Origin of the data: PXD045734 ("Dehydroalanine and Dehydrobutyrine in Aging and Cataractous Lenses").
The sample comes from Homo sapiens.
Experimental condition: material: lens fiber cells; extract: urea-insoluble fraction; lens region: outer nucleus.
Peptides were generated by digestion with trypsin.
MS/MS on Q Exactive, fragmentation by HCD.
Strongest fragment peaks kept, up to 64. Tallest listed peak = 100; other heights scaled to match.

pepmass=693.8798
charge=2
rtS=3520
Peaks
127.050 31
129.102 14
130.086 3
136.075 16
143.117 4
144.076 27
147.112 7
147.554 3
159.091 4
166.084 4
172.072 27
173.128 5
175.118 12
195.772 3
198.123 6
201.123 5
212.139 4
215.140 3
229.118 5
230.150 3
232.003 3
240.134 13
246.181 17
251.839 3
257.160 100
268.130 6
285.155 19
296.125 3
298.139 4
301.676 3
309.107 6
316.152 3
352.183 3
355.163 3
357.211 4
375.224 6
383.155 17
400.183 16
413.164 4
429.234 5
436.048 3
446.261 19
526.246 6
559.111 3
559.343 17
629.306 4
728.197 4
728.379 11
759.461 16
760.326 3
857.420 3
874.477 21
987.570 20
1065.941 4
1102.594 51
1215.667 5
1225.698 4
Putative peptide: (cam)-NLDLDSIIAEVK
Confidence: 75%
Competing matches: anything else, probability 25%
Precursor neutral mass: 1385.745 Da
Marked peaks: a2 = 257.160, y10 = 1102.594, a1 = 144.076, b1 = 172.072, y8 = 874.477, y9 = 987.570, y4 = 446.261, b2 = 285.155, y2 = 246.181, y5 = 559.343, b3-NH3 = 383.155, y7 = 759.461, b3 = 400.183, y1-H2O = 129.102, y1 = 147.112, y3 = 375.224, b2-NH3 = 268.130, internal SI = 201.123, y11 = 1215.667, y4-NH3 = 429.234, internal LD = 229.118, internal SI-CO = 173.128, internal LDS-H2O = 298.139, y3-H2O = 357.211, internal LDS = 316.152, y1-NH3 = 130.086